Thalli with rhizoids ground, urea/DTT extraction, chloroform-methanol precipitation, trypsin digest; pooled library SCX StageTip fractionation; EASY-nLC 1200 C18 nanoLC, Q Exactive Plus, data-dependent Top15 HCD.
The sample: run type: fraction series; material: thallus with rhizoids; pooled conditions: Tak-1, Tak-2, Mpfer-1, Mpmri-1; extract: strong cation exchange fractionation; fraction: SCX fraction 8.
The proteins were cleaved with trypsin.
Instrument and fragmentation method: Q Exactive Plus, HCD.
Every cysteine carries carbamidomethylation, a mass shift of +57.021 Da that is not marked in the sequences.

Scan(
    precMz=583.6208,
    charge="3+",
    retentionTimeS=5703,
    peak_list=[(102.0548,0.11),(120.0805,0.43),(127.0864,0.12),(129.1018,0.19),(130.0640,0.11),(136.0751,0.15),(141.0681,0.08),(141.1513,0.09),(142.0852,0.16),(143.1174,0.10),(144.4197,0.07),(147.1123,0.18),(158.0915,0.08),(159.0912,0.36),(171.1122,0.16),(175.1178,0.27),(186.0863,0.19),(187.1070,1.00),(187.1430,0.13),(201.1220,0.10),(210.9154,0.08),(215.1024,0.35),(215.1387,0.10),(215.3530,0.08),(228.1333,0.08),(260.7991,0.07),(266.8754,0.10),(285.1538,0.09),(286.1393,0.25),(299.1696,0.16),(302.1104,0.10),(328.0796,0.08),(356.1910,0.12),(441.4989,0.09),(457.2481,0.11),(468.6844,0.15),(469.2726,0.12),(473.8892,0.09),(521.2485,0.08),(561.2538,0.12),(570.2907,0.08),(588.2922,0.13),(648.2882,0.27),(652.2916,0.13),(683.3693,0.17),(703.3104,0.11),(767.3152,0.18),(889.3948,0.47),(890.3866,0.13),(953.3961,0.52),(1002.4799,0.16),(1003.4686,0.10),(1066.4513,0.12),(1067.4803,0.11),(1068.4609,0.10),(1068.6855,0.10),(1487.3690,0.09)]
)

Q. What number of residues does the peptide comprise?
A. Number of residues: 15.

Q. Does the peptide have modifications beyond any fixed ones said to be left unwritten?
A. Reportable modification: yes; oxidation on M12.

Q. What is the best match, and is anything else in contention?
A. DVAVANIIWDMM[Oxidation]QAR
Posterior probability: 95%
Could also be: nothing close

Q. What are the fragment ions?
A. y1+ at 175.1178, y4+ at 521.2485, y5+ at 652.2916, y6+ at 767.3152, y7+ at 953.3961, b2+ at 215.1024, b3+ at 286.1393, b6+ at 570.2907, b7+ at 683.3693, y1-NH3+ at 158.0915, y4-CH4SO+ at 457.2481, y5-CH4SO+ at 588.2922, y7-CH4SO+ at 889.3948, y7-NH3++ at 468.6844, y8-CH4SO+ at 1002.4799, a2+ at 187.1070, int. VAN at 285.1538, int. ANI at 299.1696, int. AVAN at 356.1910, imm. W at 159.0912

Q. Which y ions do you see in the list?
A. y1, y4, y5, y6 and y7.

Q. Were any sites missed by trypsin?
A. None present.